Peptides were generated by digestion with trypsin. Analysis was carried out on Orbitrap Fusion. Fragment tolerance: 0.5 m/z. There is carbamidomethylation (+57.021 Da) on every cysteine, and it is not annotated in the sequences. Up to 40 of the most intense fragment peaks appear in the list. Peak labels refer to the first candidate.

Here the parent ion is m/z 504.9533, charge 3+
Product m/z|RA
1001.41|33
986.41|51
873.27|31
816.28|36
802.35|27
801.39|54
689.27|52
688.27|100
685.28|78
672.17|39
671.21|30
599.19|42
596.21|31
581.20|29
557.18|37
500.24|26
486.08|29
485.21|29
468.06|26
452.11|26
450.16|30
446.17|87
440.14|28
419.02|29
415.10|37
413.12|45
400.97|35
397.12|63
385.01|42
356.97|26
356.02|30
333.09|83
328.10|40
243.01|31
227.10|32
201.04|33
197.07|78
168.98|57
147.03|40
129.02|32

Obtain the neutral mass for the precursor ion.
M = (m/z − 1.00728) × 3 = 1511.838 Da.

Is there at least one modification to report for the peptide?
None to report.

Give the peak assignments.
y1 at 147.03, y3 at 333.09, y4 at 446.17, y6 at 688.27, y7 at 801.39, y7(2+) at 400.97, y9 at 1001.41, b6 at 599.19, b8(2+) at 413.12, y1-H2O at 129.02, y6-NH3 at 671.21, b6-H2O at 581.20, y6 M+1 at 689.27, y7 M+1 at 802.35

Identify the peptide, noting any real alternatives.
IAPVMSLLNQIGEK [secure]